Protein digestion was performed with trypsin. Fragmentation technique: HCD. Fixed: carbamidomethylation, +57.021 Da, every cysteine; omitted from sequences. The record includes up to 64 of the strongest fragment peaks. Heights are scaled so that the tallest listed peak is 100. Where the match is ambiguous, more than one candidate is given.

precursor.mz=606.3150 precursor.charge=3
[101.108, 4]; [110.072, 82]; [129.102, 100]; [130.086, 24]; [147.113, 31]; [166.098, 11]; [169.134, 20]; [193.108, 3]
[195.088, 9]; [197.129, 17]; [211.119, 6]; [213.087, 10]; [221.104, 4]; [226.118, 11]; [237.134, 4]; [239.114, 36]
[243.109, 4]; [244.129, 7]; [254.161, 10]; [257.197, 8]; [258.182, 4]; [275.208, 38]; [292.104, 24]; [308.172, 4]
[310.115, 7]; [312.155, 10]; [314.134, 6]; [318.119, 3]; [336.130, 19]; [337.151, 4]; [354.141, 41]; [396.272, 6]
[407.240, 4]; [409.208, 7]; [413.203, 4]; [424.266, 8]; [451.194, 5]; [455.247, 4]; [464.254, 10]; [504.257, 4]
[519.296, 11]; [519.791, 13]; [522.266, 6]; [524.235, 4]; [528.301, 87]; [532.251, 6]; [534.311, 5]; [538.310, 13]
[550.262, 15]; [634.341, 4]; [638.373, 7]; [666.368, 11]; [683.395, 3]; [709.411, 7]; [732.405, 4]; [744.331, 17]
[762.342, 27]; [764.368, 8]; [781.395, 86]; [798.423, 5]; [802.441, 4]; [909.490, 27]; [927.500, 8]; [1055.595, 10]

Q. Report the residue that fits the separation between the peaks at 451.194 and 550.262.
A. Taking the difference yields 99.068, in agreement with valine (V), residue mass 99.068.

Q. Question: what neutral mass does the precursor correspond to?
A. By the relation M = (m/z − 1.00728) × 3, M is 1815.923 Da.

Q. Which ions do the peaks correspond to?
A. 147.11 y1; 275.21 y2; 802.44 y7; 1055.60 y9; 528.30 y9^2+; 634.34 y11^2+; 732.41 y13^2+; 239.11 b2; 354.14 b3; 451.19 b4; 550.26 b5; 762.34 b7; 129.10 y1-H2O; 130.09 y1-NH3; 257.20 y2-H2O; 258.18 y2-NH3; 519.30 y9-H2O^2+; 519.79 y9-NH3^2+; 781.40 y14-NH3^2+; 221.10 b2-H2O; 336.13 b3-H2O; 532.25 b5-H2O; 744.33 b7-H2O; 211.12 a2; 522.27 a5; 169.13 int(PV-CO); 197.13 int(PV); 213.09 int(DP); 243.11 int(NQ); 244.13 int(DK); 254.16 int(PR); 312.16 int(DPV); 314.13 int(TDP); 409.21 int(DPVP); 413.20 int(TDPV); 424.27 int(PRAV); 538.31 int(PRAVN); 666.37 int(PRAVNQ); 101.11 immonium K; 110.07 immonium H

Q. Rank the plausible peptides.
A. HTDPVPDPRAVNQDKK
Certainty: very strong

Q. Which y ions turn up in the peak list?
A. y1, y2, y7, y9, y11 and y13.

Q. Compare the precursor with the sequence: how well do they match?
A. By calculation the m/z is 606.3149, which means an error of +0.2 ppm.

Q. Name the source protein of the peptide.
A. Sarcoplasmic/endoplasmic reticulum calcium ATPase 1 (Atp2a1, Q8R429), residues 190 to 205 (shared; other genes: 1).

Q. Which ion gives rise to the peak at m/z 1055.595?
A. The peak at m/z 1055.595 belongs to y9, i.e. the last 9 residues (PRAVNQDKK), charge 1+.